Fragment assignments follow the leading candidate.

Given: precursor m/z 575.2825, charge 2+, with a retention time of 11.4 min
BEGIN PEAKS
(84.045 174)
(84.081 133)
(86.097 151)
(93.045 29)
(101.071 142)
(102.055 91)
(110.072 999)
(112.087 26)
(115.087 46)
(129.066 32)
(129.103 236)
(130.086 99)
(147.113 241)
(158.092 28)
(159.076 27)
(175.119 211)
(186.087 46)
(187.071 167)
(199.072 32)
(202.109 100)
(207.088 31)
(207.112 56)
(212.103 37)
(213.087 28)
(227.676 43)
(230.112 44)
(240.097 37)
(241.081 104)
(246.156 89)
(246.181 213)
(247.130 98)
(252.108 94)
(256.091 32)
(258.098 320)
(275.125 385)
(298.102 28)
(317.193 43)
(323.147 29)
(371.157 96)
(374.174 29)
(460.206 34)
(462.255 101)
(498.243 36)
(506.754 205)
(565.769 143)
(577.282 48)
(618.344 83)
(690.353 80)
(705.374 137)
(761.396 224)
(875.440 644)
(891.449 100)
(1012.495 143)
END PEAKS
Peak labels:
84.045 immonium E-H2O
86.097 immonium L/I
102.055 immonium E
110.072 immonium H
112.087 immonium R-NH3
158.092 y1-NH3
175.119 y1
186.087 int NA
246.156 y2
247.130 a2
252.108 int HN
275.125 b2
317.193 y3
323.147 int HNA
371.157 b3-H2O
374.174 int LME
460.206 b4
498.243 y9-NH3(2+)
506.754 y9(2+)
577.282 y5
690.353 y6
761.396 y7
875.440 y8
1012.495 y9
Peptide: HHNALMEAAR
Posterior probability: 99%
Chemical formula: C47H76N18O14S; Monoisotopic mass: 1148.5509 Da; Precursor mass error: -0.4 ppm; Explained intensity: 59%; Protein match: Ser/Thr protein phosphatase family protein (MXAN_4779, Q1D332); Organism: Myxococcus xanthus; Measured neutral mass: 1148.550 Da; Order not shown by the fragments: M6-E7

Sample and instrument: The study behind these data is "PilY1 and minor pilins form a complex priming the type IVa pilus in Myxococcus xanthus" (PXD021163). Derived from Myxococcus xanthus DK 1622. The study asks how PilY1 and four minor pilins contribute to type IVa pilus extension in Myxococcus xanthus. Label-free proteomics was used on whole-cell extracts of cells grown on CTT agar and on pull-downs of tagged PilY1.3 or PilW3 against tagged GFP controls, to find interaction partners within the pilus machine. Recorded for this sample: strain: DK1622 derivative. Protein digestion was performed with trypsin. The data come from Q Exactive.